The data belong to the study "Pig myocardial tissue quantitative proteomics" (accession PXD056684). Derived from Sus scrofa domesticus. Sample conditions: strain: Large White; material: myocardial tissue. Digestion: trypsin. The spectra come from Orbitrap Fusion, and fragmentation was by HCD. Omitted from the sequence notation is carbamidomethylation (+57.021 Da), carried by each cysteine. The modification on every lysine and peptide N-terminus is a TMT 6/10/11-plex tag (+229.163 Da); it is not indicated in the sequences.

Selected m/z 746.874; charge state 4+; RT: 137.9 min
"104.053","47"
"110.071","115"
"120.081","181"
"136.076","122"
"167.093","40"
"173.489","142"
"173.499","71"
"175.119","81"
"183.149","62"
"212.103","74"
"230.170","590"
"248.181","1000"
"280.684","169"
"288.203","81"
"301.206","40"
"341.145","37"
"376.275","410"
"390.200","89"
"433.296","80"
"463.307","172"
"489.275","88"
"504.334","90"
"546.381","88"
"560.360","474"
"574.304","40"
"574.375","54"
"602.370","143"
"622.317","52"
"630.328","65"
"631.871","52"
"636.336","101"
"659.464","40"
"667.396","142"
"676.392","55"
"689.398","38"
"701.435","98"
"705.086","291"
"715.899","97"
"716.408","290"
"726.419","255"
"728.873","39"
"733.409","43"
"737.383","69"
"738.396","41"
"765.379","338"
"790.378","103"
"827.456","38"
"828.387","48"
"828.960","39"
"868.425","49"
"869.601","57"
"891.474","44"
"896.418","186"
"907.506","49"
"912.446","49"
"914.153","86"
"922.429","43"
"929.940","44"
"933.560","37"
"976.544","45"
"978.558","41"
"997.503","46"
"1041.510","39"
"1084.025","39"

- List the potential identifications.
  CVFEMPNENDKLNDMEPSK (99%)

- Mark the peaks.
  230.170 -> cleaved tag | 560.360 -> y3 | 376.275 -> y1 | 765.379 -> b4 | 896.418 -> b5 | 120.081 -> imm F | 463.307 -> y2 | 280.684 -> y3++ | 636.336 -> b3 | 390.200 -> b1 | 737.383 -> a4 | 868.425 -> a5 | 104.053 -> imm M | 689.398 -> y4 | 341.145 -> int PNE

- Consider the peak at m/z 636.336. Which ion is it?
  m/z 636.336 is due to b3, that is, the first 3 residues (CVF), charge 1+.